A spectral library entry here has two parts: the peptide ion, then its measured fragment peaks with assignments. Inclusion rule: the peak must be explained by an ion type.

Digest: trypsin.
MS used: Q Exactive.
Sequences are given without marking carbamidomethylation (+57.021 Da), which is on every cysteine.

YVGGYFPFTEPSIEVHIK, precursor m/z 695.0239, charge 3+
147.113, 4 [y1]
223.155, 4 [HI-CO internal]
235.144, 56 [a2]
245.128, 10 [b2-H2O]
251.150, 9 [HI internal]
260.197, 4 [y2]
263.139, 10 [b2]
278.114, 18 [GGY internal]
283.144, 25 [YF-CO internal]
311.139, 18 [YF internal]
328.166, 17 [PFT-H2O internal]
346.176, 7 [PFT internal]
366.176, 3 [EVH internal]
397.256, 20 [y3]
425.182, 3 [GGYF internal]
427.219, 8 [EPSI internal]
475.217, 7 [PFTE internal]
479.262, 5 [IEVH internal]
496.324, 11 [y4]
526.287, 7 [PSIEV internal]
625.367, 13 [y5]
659.318, 9 [a6]
663.346, 25 [PSIEVH internal]
687.314, 11 [b6]
738.451, 9 [y6]
825.483, 23 [y7]
922.536, 100 [y8]
1033.568, 5 [y9-H2O]
1051.575, 8 [y9]
1152.626, 22 [y10]
1299.694, 12 [y11]
1378.734, 8 [y12-H2O]
1396.748, 39 [y12]
P(correct): 99%